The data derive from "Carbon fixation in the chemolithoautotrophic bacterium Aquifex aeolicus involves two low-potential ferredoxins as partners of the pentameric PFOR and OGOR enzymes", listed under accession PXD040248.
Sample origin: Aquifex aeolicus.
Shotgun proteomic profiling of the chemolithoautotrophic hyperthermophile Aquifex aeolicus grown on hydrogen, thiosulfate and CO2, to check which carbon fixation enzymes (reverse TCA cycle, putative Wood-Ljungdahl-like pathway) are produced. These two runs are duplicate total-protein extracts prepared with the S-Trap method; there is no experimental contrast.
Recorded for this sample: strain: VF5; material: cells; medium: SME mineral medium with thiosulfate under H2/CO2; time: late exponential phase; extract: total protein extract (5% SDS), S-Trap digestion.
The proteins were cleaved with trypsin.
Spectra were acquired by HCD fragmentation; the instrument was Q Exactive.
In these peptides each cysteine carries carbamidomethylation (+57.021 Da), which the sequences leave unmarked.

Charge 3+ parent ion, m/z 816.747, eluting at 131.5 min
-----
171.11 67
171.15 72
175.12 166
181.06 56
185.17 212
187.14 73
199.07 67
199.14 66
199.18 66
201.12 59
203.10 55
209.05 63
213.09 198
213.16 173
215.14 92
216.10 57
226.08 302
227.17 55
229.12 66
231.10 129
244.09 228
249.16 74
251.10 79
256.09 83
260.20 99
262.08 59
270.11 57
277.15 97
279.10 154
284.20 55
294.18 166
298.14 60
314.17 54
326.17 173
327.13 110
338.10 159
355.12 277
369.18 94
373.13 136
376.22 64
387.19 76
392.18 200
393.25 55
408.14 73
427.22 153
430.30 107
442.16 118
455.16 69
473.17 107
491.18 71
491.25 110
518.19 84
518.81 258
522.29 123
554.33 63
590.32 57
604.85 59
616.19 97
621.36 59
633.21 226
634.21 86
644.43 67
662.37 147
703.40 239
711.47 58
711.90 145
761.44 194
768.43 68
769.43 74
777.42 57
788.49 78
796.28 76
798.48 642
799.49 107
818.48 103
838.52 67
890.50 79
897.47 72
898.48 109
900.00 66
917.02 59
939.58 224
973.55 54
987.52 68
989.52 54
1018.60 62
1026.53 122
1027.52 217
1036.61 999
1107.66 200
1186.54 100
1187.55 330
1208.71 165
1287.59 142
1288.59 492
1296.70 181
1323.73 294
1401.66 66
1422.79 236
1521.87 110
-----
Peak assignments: 260.20 -> y2 | 187.14 -> y3(2+) | 430.30 -> y4 | 644.43 -> y6 | 838.52 -> y8 | 939.58 -> y9 | 1036.61 -> y10 | 518.81 -> y10(2+) | 1107.66 -> y11 | 554.33 -> y11(2+) | 1208.71 -> y12 | 604.85 -> y12(2+) | 1323.73 -> y13 | 662.37 -> y13(2+) | 1422.79 -> y14 | 711.90 -> y14(2+) | 1521.87 -> y15 | 761.44 -> y15(2+) | 244.09 -> b2 | 373.13 -> b3 | 1018.60 -> y10-H2O | 890.50 -> y17-H2O(2+) | 226.08 -> b2-H2O | 355.12 -> b3-H2O | 518.19 -> b4-H2O | 633.21 -> b5-H2O | 634.21 -> b5-NH3 | 796.28 -> b6-H2O | 216.10 -> a2 | 284.20 -> internal LGL | 314.17 -> internal VVD | 376.22 -> internal YIV | 387.19 -> internal VDTA | 392.18 -> internal DYI | 408.14 -> internal EYD | 442.16 -> internal YDY | 491.25 -> internal DYIV
Leading candidate: ENEYDYIVVDTAPTGHTLGLLK
How sure: secure
Next best: none close
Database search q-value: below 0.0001
Source protein: Putative arsenical pump-driving ATPase 2 (arsA2, O66674)
Order taken from the database: E1-N2, Y4-I7, G15-H16, T17-L18, L21-K22